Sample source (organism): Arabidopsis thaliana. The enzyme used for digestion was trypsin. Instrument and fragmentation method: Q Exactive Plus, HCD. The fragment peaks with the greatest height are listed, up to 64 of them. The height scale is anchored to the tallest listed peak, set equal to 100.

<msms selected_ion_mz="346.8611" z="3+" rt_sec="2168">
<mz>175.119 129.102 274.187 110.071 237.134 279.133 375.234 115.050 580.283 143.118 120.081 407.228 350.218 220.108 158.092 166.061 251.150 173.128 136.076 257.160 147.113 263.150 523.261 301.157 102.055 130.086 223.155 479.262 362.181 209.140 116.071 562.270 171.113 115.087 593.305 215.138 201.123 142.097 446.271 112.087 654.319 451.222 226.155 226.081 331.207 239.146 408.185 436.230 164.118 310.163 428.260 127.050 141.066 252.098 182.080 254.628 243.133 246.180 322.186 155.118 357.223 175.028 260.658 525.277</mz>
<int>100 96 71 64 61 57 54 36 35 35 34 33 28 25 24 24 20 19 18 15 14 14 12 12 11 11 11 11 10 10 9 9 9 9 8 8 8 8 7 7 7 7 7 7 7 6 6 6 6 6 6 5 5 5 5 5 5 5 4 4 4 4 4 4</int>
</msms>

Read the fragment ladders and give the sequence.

The neutral mass of the precursor (m/z 346.8611, 3+) is 1037.561 Da.

y series, read from the C-terminus, beginning at water plus a proton (19.018):
y1 175.119: +156.101 = R
y2 274.187: +99.068 = V
y3 375.234: +101.047 = T
y4 446.271: +71.037 = A
The last y ion falls 592.30 short of MH+, which corresponds to a gap, left open

b ladder as read from the N-terminus, with a proton (1.007) as the base:
b2 237.134: +236.127 = possibly H + V (order not shown)
b3 350.218: +113.084 = L/I
b4 479.262: +129.044 = E
b5 593.305: +114.043 = N

Reading, N- to C-terminus: [236.127]LENATVR (unresolved stretches are given as masses). Mass does not tell L from I, so L stands for either.

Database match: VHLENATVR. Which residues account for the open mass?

The gap of 236.127 is VH, calculated 236.127.
Calculated mass 1037.562 Da; observed 1037.561 Da.

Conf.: 99%
Fragment assignments: 175.119: y1, 274.187: y2, 375.234: y3, 446.271: y4, 237.134: b2, 350.218: b3, 479.262: b4, 593.305: b5, 158.092: y1-NH3, 257.160: y2-NH3, 357.223: y3-H2O, 428.260: y4-H2O, 209.140: a2, 102.055: E immonium, 110.071: H immonium, 112.087: R-NH3 immonium